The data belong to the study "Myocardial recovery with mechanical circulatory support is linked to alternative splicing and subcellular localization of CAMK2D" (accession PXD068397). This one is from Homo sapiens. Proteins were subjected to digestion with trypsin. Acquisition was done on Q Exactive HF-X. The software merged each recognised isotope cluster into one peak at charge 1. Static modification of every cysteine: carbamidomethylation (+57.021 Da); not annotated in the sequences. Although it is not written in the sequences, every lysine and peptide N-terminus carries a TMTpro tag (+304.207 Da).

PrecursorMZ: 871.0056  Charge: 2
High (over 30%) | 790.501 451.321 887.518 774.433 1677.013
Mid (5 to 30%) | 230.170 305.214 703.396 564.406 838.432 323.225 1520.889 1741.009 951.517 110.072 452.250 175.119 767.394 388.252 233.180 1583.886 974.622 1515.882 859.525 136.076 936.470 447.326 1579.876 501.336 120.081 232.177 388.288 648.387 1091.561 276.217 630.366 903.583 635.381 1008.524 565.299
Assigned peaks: whole tag = 305.214, y1+ = 451.321, b1+ = 452.250, b2-CH4SO+ = 501.336, y2+ = 564.406, b4-CH4SO+ = 703.396, b4+ = 767.394, b5-CH4SO+ = 774.433, y4+ = 790.501, b5+ = 838.432, b6-CH4SO+ = 887.518, y5+ = 903.583, b6+ = 951.517, y6+ = 974.622, parent+ = 1741.009
Possible identities: {"M[Oxidation]ISDAIPELK": "very strong, 99%"}
Modifications: oxidation on M1; Theoretical neutral mass: 1739.9989 Da; Precursor error: -1.3 ppm; Intensity explained: 59%; Bonds covered: 6 of 9; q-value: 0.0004; Protein: Malate dehydrogenase, mitochondrial (MDH2, P40926); Taxon: Homo sapiens; Neutral mass: 1739.997 Da; Residues the ladder does not order: I2-D4, P7-E8